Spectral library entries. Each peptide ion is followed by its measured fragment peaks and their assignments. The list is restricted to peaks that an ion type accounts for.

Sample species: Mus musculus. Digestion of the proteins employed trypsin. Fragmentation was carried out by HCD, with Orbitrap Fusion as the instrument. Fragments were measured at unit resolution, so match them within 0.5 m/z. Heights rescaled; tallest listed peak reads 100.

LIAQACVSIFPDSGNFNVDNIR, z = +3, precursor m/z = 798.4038
m/z=120.2 ab=39 label=imm(F)
m/z=175.1 ab=22 label=y1
m/z=199.2 ab=34 label=a2
m/z=227.2 ab=20 label=b2
m/z=288.2 ab=9 label=y2
m/z=385.3 ab=12 label=y3-17
m/z=402.2 ab=31 label=y3
m/z=426.3 ab=14 label=b4
m/z=517.3 ab=30 label=y4
m/z=518.4 ab=11 label=y4 iso1
m/z=616.4 ab=22 label=y5
m/z=674.5 ab=100 label=y12^2
m/z=699.4 ab=15 label=b7
m/z=730.4 ab=54 label=y6
m/z=731.4 ab=25 label=y6 iso1
m/z=768.4 ab=29 label=b8-18
m/z=877.5 ab=35 label=y7
m/z=878.6 ab=15 label=y7 iso1
m/z=881.5 ab=17 label=b9-18
m/z=882.4 ab=11 label=b9-18 iso1
m/z=991.5 ab=20 label=y8
m/z=992.5 ab=11 label=y8 iso1
m/z=1048.5 ab=27 label=y9
m/z=1049.5 ab=18 label=y9 iso1
m/z=1135.6 ab=32 label=y10
m/z=1136.6 ab=22 label=y10 iso1
m/z=1250.6 ab=21 label=y11
m/z=1251.6 ab=18 label=y11 iso1
m/z=1330.6 ab=18 label=y12-17
m/z=1331.6 ab=11 label=y12-17 iso1
m/z=1347.6 ab=68 label=y12
m/z=1348.6 ab=47 label=y12 iso1
P(correct): 0.99

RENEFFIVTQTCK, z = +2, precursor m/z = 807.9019
m/z=129.1 ab=25 label=a1 or y1-18
m/z=147.2 ab=17 label=y1
m/z=250.1 ab=13 label=y2
m/z=351.1 ab=12 label=y3
m/z=412.4 ab=6 label=b6^2
m/z=468.8 ab=10 label=b7^2
m/z=479.2 ab=6 label=y4
m/z=580.3 ab=22 label=y5
m/z=665.5 ab=6 label=y11^2
m/z=676.4 ab=10 label=b5
m/z=679.4 ab=11 label=y6
m/z=799.2 ab=100 label=parent-18^2
m/z=823.5 ab=22 label=b6
m/z=936.5 ab=24 label=b7
m/z=937.6 ab=12 label=b7 iso1
m/z=1035.6 ab=29 label=b8
m/z=1118.7 ab=10 label=b9-18
m/z=1136.6 ab=10 label=b9
m/z=1264.7 ab=10 label=b10
m/z=1265.6 ab=6 label=b10 iso1
P(correct): 0.99

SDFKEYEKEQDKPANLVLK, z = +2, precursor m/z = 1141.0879
m/z=129.1 ab=20 label=y1-18
m/z=175.0 ab=9 label=a2
m/z=260.1 ab=9 label=y2
m/z=350.1 ab=6 label=b3
m/z=359.3 ab=10 label=y3
m/z=460.2 ab=6 label=b4-18
m/z=472.5 ab=13 label=y4
m/z=478.2 ab=10 label=b4
m/z=579.3 ab=4 label=a5
m/z=586.4 ab=6 label=y5
m/z=589.3 ab=12 label=b5-18
m/z=607.2 ab=30 label=b5
m/z=608.3 ab=12 label=b5 iso1
m/z=754.5 ab=53 label=y7
m/z=755.5 ab=20 label=y7 iso1
m/z=770.4 ab=15 label=b6
m/z=771.4 ab=7 label=b6 iso1
m/z=882.6 ab=50 label=y8
m/z=883.7 ab=18 label=y8 iso1
m/z=899.4 ab=28 label=b7
m/z=962.1 ab=18 label=b16^2
m/z=966.8 ab=15 label=y16^2
m/z=997.6 ab=24 label=y9
m/z=1011.7 ab=80 label=b17^2
m/z=1040.3 ab=100 label=y17^2
m/z=1068.2 ab=89 label=b18^2
m/z=1132.4 ab=93 label=parent-18^2
m/z=1236.8 ab=5 label=y11-18
m/z=1254.7 ab=23 label=y11
m/z=1255.8 ab=8 label=y11 iso1
m/z=1284.6 ab=12 label=b10
m/z=1382.8 ab=18 label=y12
m/z=1383.7 ab=9 label=y12 iso1
m/z=1399.7 ab=30 label=b11
m/z=1400.7 ab=11 label=b11 iso1
P(correct): 0.99